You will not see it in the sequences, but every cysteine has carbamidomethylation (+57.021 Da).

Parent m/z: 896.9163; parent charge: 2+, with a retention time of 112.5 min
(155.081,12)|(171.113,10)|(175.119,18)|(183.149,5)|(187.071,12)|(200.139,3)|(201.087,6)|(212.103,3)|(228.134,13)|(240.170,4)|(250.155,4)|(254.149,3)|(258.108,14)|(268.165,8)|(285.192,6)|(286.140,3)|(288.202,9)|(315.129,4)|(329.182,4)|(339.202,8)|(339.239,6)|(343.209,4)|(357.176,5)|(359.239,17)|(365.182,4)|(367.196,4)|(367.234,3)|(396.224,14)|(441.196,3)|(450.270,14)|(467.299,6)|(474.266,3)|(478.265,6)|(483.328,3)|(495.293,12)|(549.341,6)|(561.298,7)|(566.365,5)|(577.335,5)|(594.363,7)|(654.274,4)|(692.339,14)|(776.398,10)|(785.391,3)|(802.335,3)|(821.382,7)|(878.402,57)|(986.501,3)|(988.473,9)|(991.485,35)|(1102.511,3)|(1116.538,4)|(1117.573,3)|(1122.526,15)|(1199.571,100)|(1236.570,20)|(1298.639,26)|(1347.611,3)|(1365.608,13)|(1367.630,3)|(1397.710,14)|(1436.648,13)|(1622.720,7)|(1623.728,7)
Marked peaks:
y(1) +R: 175.12
y(2) +I: 288.20
y(3) +A: 359.24
y(4) +D: 474.27
y(5) +S: 561.30
y(6) +M: 692.34
y(7) +E: 821.38
y(8) +G: 878.40
y(9) +L: 991.49
y(10) +M: 1122.53
y(11) +N: 1236.57
y(12) +E: 1365.61
y(13) +A: 1436.65
y(15) +GE: 1622.72
b(2) +AV: 171.11
b(3) +G: 228.13
b(4) +E: 357.18
b(8): 802.34
y(12)-H2O: 1347.61
b(7)-NH3: 654.27
a(3): 200.14
a(4): 329.18
internal-GE: 187.07
internal-EA: 201.09
internal-GEA: 258.11
internal-VGE: 286.14
internal-AEN: 315.13
y(15) 13C: 1623.73
Sequence: AVGEAENMLGEMSDAIR [secure]
Chemical formula: C72H121N21O28S2
Calculated mass: 1791.8131 Da
Intensity explained: 49%
Cleavages seen: 15 of 16
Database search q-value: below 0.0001
Source protein: 5-bromo-4-chloroindolyl phosphate hydrolysis protein (SPO2985, Q5LP65)
Protein positions: 169-185
Observed mass: 1791.818 Da
Order not fixed by the main ion series: A1-V2
Further peaks fit a co-eluting peptide: GPLQVVPNPDEVMEIR [z=2] - b(2) 155.08, b(3) 268.17, b(4) 396.22, b(5) 495.29, b(6) 594.36, y(6) 776.40, y(8) 988.47, y(9) 1102.51, y(10) 1199.57, y(11) 1298.64, y(12) 1397.71

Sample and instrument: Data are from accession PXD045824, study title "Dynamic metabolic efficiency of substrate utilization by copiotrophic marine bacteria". The study covers Alteromonas macleodii and Ruegeria pomeroyi DSS-3. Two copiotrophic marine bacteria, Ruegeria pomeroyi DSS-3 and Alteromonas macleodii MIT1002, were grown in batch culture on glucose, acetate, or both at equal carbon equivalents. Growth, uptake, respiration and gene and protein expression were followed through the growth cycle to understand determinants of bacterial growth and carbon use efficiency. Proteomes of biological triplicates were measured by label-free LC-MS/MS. Experimental condition: strain: DSS-3; material: cells; medium: acetate. Proteolysis was carried out with trypsin. The peptides were measured on Orbitrap Fusion.